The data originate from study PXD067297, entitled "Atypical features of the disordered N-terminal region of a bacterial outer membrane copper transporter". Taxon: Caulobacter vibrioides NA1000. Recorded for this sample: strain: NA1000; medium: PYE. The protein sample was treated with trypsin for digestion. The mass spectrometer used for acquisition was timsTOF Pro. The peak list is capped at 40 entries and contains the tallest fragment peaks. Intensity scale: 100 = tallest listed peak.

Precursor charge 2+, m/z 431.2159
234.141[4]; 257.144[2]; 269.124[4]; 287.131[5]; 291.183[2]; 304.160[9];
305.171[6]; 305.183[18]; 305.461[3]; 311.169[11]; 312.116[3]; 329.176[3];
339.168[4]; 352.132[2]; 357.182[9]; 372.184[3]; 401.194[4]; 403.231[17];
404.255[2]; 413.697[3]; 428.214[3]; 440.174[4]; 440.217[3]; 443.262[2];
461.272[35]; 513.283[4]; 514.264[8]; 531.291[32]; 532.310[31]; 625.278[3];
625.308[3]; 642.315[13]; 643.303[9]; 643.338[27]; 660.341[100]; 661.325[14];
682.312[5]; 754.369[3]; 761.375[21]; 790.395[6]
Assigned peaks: 305.183 -> y3, 312.116 -> b3-18, 404.255 -> y4, 440.174 -> b5-18, 443.262 -> y5-18, 461.272 -> y5, 532.310 -> y6, 643.338 -> y7-18, 790.395 -> y8
Candidate: AEEAGVASK
ID confidence: 0.90
Mods: none | Chemical formula: C35H60N10O15 | Calculated monoisotopic mass: 860.4240 Da | Matched intensity: 29% | Backbone bonds with an ion: 5 of 8 | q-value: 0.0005 | Species: Caulobacter vibrioides | Neutral mass: 860.417 Da